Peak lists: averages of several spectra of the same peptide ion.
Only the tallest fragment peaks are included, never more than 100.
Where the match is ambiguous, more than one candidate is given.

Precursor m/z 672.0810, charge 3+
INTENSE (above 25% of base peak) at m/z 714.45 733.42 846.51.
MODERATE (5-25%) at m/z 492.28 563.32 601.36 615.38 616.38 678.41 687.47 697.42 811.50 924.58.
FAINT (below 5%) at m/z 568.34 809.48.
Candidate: ILQFLVPIMILGLAFGIR (0.90)
Molecular formula: C99H164N22O20S | Calculated monoisotopic mass: 2013.2213 Da | Share of listed intensity explained: 89% | Stretches of unproven order: I1-L5, M9-I10, G12-L13, F15-R18
Peaks accounted for: 733.42 y7, 846.51 y8, 714.45 b6, 563.32 y5, 924.58 b8, 615.38 b5, 492.28 y4, 697.42 b6-NH3, 811.50 b7, 616.38 b5 isotope, 568.34 int. PIMIL

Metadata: Species: Zea mays. For these spectra the fragmentation method was CID.